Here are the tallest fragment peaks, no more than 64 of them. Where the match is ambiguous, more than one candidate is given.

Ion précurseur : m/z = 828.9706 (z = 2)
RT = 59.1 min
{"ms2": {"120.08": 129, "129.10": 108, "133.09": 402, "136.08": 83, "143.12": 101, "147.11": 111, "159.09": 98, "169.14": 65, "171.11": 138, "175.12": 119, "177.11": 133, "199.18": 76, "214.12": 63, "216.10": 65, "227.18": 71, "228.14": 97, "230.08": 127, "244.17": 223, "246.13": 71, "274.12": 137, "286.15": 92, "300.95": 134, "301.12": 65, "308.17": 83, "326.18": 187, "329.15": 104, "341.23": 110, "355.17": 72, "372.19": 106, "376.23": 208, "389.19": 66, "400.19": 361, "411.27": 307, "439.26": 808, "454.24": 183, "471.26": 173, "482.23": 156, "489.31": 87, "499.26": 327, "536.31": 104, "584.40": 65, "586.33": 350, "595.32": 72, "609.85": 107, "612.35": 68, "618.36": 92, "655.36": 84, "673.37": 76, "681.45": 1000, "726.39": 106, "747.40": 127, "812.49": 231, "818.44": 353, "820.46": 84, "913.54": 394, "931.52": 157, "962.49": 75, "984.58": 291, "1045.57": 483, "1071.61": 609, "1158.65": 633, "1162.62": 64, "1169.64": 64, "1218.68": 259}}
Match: (pyro)-QTLLFSATMPPAIKR, firm, 99%
Modified residues: cyclisation to pyroglutamate on the N-terminus
Molecular formula: C76H125N19O20S
Calculated monoisotopic mass: 1655.9069 Da
Precursor error: +11.9 ppm
Share of listed intensity explained: 46%
Bond coverage: 9 of 14
Stretches of unproven order: Q1-L3, P11-K14
Peaks accounted for: 175.12 y1 | 584.40 y5 | 681.45 y6 | 812.49 y7 | 913.54 y8 | 984.58 y9 | 1071.61 y10 | 536.31 y10++ | 1218.68 y11 | 609.85 y11++ | 326.18 b3 | 439.26 b4 | 586.33 b5 | 673.37 b6 | 308.17 b3-H2O | 655.36 b6-H2O | 726.39 b7-H2O | 411.27 a4 | 820.46 precursor-NH3++ | 199.18 internal LL-CO | 227.18 internal LL | 120.08 immonium F
Further peaks fit a co-eluting peptide: VADNVINLAEEITQK, 2+, precursor 828.95. Ions: 147.11 y1 | 171.11 b2 | 286.15 b3 | 376.23 y3 | 400.19 b4 | 489.31 y4 | 499.26 b5 | 618.36 y5 | 747.40 y6 | 818.44 y7 | 931.52 y8 | 1045.57 y9 | 1158.65 y10

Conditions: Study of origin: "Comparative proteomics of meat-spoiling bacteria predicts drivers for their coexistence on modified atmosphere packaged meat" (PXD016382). The protease here was trypsin. Instrument used: Q Exactive HF-X. Fragmentation used: HCD.